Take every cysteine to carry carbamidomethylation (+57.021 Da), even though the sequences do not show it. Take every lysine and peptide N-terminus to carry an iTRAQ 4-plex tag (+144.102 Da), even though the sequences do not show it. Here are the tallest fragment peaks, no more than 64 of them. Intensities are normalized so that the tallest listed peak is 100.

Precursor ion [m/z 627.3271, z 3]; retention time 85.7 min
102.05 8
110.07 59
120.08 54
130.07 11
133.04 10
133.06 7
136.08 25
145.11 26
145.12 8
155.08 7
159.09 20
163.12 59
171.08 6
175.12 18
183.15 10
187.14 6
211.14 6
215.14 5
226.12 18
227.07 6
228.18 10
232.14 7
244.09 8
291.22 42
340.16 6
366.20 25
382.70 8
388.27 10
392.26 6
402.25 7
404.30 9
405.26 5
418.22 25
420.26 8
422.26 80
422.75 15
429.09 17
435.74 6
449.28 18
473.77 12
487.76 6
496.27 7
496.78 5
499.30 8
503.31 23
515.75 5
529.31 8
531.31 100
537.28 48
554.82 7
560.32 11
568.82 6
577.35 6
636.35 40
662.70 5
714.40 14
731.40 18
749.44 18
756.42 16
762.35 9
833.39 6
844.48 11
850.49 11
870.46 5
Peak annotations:
ion	m/z
y1 +K	291.22
y2 +M	422.26
y3 +D	537.28
y4 +V	636.35
y5 +L	749.44
y6 +T	850.49
b1 +S	232.14
b2 +W	418.22
b3 +L	531.31
b5 +PQ	756.42
b6 +N	870.46
a3	503.31
internal-LP-28	183.15
internal-TL-28	187.14
internal-LP	211.14
internal-TL	215.14
internal-PQ	226.12
internal-PQN	340.16
Imm-C(cam)	133.04
Imm-W	159.09
Peptide call: SWLPQNCTLVDMK
Conf.: almost certain, 99%
Mods: only the fixed ones
Formula: C77[13C]6H134N20[15N]2O23S2
Theoretical neutral mass: 1878.9576 Da
Precursor mass error: +1.0 ppm
Cleavages seen: 11 of 12
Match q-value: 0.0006
Protein match: Bifunctional phosphoribosylaminoimidazole carboxylase/phosphoribosylaminoimidazole succinocarboxamide synthetase (PAICS, P22234)
Organism: Homo sapiens
Measured neutral mass: 1878.959 Da
Order not fixed by the main ion series: P4-Q5

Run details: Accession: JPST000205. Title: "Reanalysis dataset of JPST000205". The material is from Homo sapiens. Sample conditions: strain: HCT116; material: cells; health: colorectal cancer; itraq mix: metastatic clone (116, 117) vs non-metastatic parent clone (114, 115). The proteins had been digested by trypsin. The measurements were made on LTQ Orbitrap Velos.